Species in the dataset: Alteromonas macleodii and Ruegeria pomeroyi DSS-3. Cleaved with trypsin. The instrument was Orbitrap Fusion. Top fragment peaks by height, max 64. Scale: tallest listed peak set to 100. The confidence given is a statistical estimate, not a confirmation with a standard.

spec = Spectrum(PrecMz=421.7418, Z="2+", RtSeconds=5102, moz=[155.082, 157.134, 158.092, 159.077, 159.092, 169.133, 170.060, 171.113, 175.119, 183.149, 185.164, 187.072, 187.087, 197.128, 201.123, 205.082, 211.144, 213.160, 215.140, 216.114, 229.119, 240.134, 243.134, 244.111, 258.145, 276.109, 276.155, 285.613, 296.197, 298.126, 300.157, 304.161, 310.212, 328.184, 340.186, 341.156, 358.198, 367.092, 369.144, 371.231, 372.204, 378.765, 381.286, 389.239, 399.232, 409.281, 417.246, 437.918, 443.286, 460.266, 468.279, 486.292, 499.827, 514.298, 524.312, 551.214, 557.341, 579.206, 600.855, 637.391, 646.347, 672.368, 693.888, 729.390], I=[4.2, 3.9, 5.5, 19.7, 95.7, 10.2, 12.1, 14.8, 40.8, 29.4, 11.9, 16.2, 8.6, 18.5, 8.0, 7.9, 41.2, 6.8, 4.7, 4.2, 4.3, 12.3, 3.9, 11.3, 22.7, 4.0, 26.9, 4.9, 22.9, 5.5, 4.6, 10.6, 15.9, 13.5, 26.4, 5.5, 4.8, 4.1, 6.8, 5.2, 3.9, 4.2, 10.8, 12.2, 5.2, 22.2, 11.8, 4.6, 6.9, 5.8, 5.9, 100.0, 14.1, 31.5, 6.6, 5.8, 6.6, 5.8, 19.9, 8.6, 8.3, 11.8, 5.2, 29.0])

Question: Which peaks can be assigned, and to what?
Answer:
y2 +EK: 276.155
y3 +L: 389.239
y4 +P: 486.292
y5 +W: 672.368
y6 +G: 729.390
b2 +LG: 171.113
y2-H2O: 258.145
y3-H2O: 371.231
y4-H2O: 468.279
internal PLE: 340.186
immonium W: 159.092

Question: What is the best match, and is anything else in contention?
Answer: {"LGWPLEK": "99%"}